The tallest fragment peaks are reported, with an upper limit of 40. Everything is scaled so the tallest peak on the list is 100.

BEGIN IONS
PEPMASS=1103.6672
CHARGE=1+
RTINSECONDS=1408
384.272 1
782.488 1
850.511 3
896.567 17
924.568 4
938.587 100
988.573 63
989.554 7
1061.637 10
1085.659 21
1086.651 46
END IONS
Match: RPLSKTVRF [highly likely, 90%]
Modifications: none
Formula: C50H86N16O12
Matched intensity: 63%
Backbone bonds with an ion: 3 of 8
Protein match: Small ribosomal subunit protein uS17 (RPS11, P62280)
Organism: Homo sapiens
Residues the ladder does not order: R1-P2, L3-V7
Fragment ions: b7 782.488, y7 850.511, b8 938.587, p-H2O 1085.659, p-NH3 1086.651

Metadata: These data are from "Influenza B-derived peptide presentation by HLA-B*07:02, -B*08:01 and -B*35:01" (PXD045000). Taxonomy: Homo sapiens. Sample conditions: strain: C1R.B*07:02; material: B-lymphoblastoid cells; genotype: transfected with HLA-B*07:02; treatment: uninfected; extract: HLA class I peptides immunopurified with W6/32 antibody; fraction: pool 5. These peptides were analyzed without prior protease digestion. The peptides were measured on Q Exactive.